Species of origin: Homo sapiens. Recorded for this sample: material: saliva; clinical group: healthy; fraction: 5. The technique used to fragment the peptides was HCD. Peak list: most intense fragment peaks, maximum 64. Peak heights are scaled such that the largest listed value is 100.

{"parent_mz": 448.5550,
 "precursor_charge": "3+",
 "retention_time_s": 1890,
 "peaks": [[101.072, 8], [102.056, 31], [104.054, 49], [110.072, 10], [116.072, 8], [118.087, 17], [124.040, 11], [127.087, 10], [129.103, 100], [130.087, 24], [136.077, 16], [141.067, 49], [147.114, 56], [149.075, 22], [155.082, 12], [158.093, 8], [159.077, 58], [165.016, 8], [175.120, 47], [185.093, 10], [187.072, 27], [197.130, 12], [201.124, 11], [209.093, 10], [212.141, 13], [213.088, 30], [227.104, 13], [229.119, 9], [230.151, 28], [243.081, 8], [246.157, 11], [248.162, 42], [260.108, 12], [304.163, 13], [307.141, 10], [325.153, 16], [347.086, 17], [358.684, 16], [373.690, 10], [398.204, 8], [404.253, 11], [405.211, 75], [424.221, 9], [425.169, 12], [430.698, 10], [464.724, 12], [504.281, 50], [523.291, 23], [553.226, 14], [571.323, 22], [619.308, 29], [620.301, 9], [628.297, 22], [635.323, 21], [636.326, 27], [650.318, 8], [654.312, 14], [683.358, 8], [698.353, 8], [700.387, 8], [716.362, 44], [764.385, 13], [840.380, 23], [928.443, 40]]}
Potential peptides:
#1 GETKPDPDVTER (99%)
Modifications: none | Molecular formula: C55H90N16O23 | Precursor mass error: +5.0 ppm | From protein: Hemopexin (HPX, P02790) | Taxon: Homo sapiens | Neutral mass: 1342.643 Da | Order not fixed by the main ion series: G1-E2, T3-K4, P5-D6
Explained peaks: 175.120 y1, 304.163 y2, 405.211 y3, 504.281 y4, 619.308 y5, 716.362 y6, 358.684 y6^2+, 928.443 y8, 464.724 y8^2+, 187.072 b2, 628.297 b6, 840.380 b8, 158.093 y1-17, 698.353 y6-18, 398.204 b4-18, 159.077 a2, 425.169 PDPD internal, 102.056 Imm-E